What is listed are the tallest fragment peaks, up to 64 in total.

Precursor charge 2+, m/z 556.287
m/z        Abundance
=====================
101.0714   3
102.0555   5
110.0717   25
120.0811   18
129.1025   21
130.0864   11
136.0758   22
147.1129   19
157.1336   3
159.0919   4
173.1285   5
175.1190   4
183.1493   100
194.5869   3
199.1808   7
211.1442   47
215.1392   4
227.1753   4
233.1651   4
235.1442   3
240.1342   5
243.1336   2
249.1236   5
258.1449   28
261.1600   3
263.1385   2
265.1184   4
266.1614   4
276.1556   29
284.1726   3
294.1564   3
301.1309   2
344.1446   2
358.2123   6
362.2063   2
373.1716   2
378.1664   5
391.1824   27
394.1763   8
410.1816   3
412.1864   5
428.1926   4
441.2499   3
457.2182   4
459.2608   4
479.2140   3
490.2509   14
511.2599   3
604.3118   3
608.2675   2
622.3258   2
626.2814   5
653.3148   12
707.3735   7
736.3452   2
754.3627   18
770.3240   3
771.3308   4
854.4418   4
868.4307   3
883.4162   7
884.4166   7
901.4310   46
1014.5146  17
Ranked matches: {"PLFTYVN[Deamidated]EK": "99%"}
Modifications: deamidation on N7
Calculated mass: 1110.5597 Da
Protein match: Uridylate-specific endoribonuclease (ENDOU, P21128)
Protein's organism: Homo sapiens
Order taken from the database: none
Interpreted peaks:
m/z 147.1129: y1
m/z 276.1556: y2
m/z 391.1824: y3
m/z 490.2509: y4
m/z 653.3148: y5
m/z 754.3627: y6
m/z 901.4310: y7
m/z 1014.5146: y8
m/z 211.1442: b2
m/z 358.2123: b3
m/z 459.2608: b4
m/z 622.3258: b5
m/z 129.1025: y1-H2O
m/z 130.0864: y1-NH3
m/z 258.1449: y2-H2O
m/z 373.1716: y3-H2O
m/z 736.3452: y6-H2O
m/z 883.4162: y7-H2O
m/z 441.2499: b4-H2O
m/z 604.3118: b5-H2O
m/z 183.1493: a2
m/z 233.1651: int LF-CO
m/z 235.1442: int YV-CO
m/z 249.1236: int FT
m/z 261.1600: int LF
m/z 263.1385: int YV
m/z 265.1184: int TY
m/z 344.1446: int VN[Deamidated]E
m/z 362.2063: int LFT
m/z 378.1664: int YVN[Deamidated]
m/z 394.1763: int FTY-H2O
m/z 412.1864: int FTY
m/z 479.2140: int TYVN[Deamidated]
m/z 102.0555: immonium E
m/z 120.0811: immonium F
m/z 136.0758: immonium Y
m/z 884.4166: y7-H2O isotope

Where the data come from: Taxonomy: Homo sapiens. Digest: trypsin. Peptides were fragmented with HCD.